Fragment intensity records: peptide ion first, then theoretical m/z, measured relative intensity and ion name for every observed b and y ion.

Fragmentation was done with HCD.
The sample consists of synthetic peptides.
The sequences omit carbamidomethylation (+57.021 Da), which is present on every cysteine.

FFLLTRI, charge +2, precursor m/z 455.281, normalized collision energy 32
<pre>
132.102 6 <y1>
288.203 2 <y2>
295.144 20 <b2>
389.251 18 <y3>
408.228 2 <b3>
502.335 59 <y4>
615.419 100 <y5>
762.487 26 <y6>
</pre>

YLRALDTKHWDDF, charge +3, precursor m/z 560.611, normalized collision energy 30
<pre>
166.086 100 <y1>
277.155 2 <b2>
281.113 16 <y2>
366.706 2 <b6^2>
433.256 2 <b3>
474.714 29 <y7^2>
504.293 3 <b4>
549.806 10 <b9^2>
582.219 2 <y4>
617.377 2 <b5>
642.846 14 <b10^2>
700.359 28 <b11^2>
702.339 2 <y11^2>
719.278 4 <y5>
732.404 49 <b6>
758.881 22 <y12^2>
833.452 3 <b7>
847.373 1 <y6>
961.547 9 <b8>
</pre>

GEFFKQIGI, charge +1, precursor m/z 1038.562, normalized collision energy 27
<pre>
187.071 3 <b2>
334.140 50 <b3>
430.266 5 <y4>
481.208 27 <b4>
558.361 23 <y5>
609.303 18 <b5>
705.429 8 <y6>
737.362 89 <b6>
850.446 100 <b7>
852.498 6 <y7>
907.467 19 <b8>
</pre>

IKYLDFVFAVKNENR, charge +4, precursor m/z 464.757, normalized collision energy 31
<pre>
175.119 3 <y1>
242.186 3 <b2>
289.162 11 <y2>
317.184 2 <b5^2>
326.510 4 <y8^3>
330.675 19 <y5^2>
380.209 26 <y6^2>
390.718 2 <b6^2>
405.250 3 <b3>
415.728 38 <y7^2>
418.204 4 <y3>
489.262 100 <y8^2>
518.334 2 <b4>
532.247 31 <y4>
538.796 12 <y9^2>
581.646 2 <y14^3>
612.330 3 <y10^2>
633.361 7 <b5>
660.342 26 <y5>
669.844 2 <y11^2>
726.386 2 <y12^2>
759.411 11 <y6>
780.429 13 <b6>
830.448 5 <y7>
879.497 2 <b7>
977.516 2 <y8>
</pre>

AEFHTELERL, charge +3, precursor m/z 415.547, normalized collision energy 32
<pre>
132.102 9 <y1>
201.087 11 <b2>
288.203 13 <y2>
417.246 21 <y3>
449.243 35 <y7^2>
522.777 6 <y8^2>
530.330 31 <y4>
587.299 4 <y9^2>
659.372 32 <y5>
760.420 100 <y6>
897.479 12 <y7>
</pre>

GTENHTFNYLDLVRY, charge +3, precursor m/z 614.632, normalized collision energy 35
<pre>
159.076 3 <b2>
182.081 5 <y1>
338.182 6 <y2>
437.251 18 <y3>
451.194 2 <b8^2>
532.725 4 <b9^2>
539.221 4 <b5>
550.335 35 <y4>
640.269 5 <b6>
665.362 100 <y5>
778.446 29 <y6>
787.337 5 <b7>
901.380 18 <b8>
941.509 5 <y7>
1055.552 2 <y8>
1064.443 11 <b9>
</pre>

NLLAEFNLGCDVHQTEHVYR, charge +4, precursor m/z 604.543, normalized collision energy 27
<pre>
175.119 3 <y1>
228.134 36 <b2>
338.182 3 <y2>
341.218 24 <b3>
412.255 3 <b4>
437.251 2 <y3>
466.733 1 <y7^2>
500.893 4 <y12^3>
535.262 6 <y8^2>
538.588 3 <y13^3>
541.298 2 <b5>
574.310 4 <y4>
576.602 3 <y14^3>
584.797 6 <y9^2>
625.625 14 <y15^3>
642.310 9 <y10^2>
668.639 6 <y16^3>
688.366 3 <b6>
692.318 17 <y17^3>
693.330 3 <b18^3>
703.352 2 <y5>
722.325 13 <y11^2>
730.013 22 <y18^3>
750.836 100 <y12^2>
802.409 3 <b7>
804.400 3 <y6>
807.378 29 <y13^2>
856.907 2 <b15^2>
864.400 34 <y14^2>
932.458 3 <y7>
937.934 31 <y15^2>
1002.455 17 <y16^2>
1037.974 6 <y17^2>
1039.492 2 <b18^2>
1069.517 2 <y8>
</pre>

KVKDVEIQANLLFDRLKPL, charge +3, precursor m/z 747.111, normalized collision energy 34
<pre>
132.102 9 <y1>
228.171 9 <b2>
229.155 100 <y2>
313.721 2 <y5^2>
356.266 4 <b3>
357.250 2 <y3>
371.235 1 <y6^2>
406.747 3 <b7^2>
470.777 5 <b8^2>
471.293 5 <b4>
506.295 3 <b9^2>
563.317 7 <b10^2>
570.361 4 <b5>
614.874 1 <y10^2>
619.859 3 <b11^2>
626.435 6 <y5>
650.393 1 <y11^2>
699.404 10 <b6>
741.462 9 <y6>
812.488 9 <b7>
885.499 2 <b15^2>
888.530 24 <y7>
942.041 3 <b16^2>
942.533 5 <y16^2>
1001.614 18 <y8>
1006.089 8 <b17^2>
1006.581 13 <y17^2>
1011.583 4 <b9>
1056.115 2 <y18^2>
1114.698 4 <y9>
1228.741 5 <y10>
1299.778 4 <y11>
</pre>

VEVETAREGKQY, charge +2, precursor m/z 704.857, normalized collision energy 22
<pre>
182.081 4 <y1>
229.118 40 <b2>
310.140 32 <y2>
328.187 14 <b3>
457.229 9 <b4>
541.267 10 <y9^2>
550.291 13 <b10^2>
558.277 5 <b5>
590.801 87 <y10^2>
614.320 100 <b11^2>
624.299 6 <y5>
655.323 25 <y11^2>
780.400 15 <y6>
785.415 9 <b7>
851.437 13 <y7>
914.458 11 <b8>
952.485 24 <y8>
971.479 6 <b9>
1081.527 28 <y9>
1099.574 83 <b10>
1180.596 23 <y10>
</pre>

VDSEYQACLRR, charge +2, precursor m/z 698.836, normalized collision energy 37
<pre>
175.119 34 <y1>
215.103 23 <b2>
302.135 11 <b3>
331.220 2 <y2>
338.190 2 <y5^2>
402.219 5 <y6^2>
431.177 6 <b4>
444.304 2 <y3>
483.751 28 <y7^2>
548.272 5 <y8^2>
591.788 100 <y9^2>
594.241 2 <b5>
604.335 3 <y4>
649.301 8 <y10^2>
675.372 5 <y5>
803.430 3 <y6>
966.494 3 <y7>
1182.568 1 <y9>
1222.552 4 <b10>
</pre>

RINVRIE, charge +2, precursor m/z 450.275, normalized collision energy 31
<pre>
148.060 20 <y1>
261.145 16 <y2>
270.192 9 <b2>
320.206 100 <b5^2>
376.748 10 <b6^2>
384.235 26 <b3>
417.246 3 <y3>
483.304 29 <b4>
516.314 9 <y4>
630.357 36 <y5>
743.441 39 <y6>
</pre>

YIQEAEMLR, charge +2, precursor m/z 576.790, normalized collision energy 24
<pre>
175.119 7 <y1>
277.155 43 <b2>
288.203 7 <y2>
310.165 2 <y5^2>
405.213 18 <b3>
419.243 13 <y3>
438.716 42 <y7^2>
495.258 11 <y8^2>
534.256 6 <b4>
548.286 16 <y4>
605.293 3 <b5>
619.323 28 <y5>
734.336 1 <b6>
748.366 43 <y6>
876.424 100 <y7>
989.508 4 <y8>
</pre>

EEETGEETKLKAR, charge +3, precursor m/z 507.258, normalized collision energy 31
<pre>
175.119 4 <y1>
246.156 5 <y2>
259.092 7 <b2>
308.219 2 <y5^2>
358.742 9 <y6^2>
374.251 7 <y3>
423.264 12 <y7^2>
487.335 10 <y4>
487.785 11 <y8^2>
516.296 100 <y9^2>
566.820 81 <y10^2>
615.430 4 <y5>
631.341 47 <y11^2>
695.862 5 <y12^2>
716.478 5 <y6>
845.520 3 <y7>
</pre>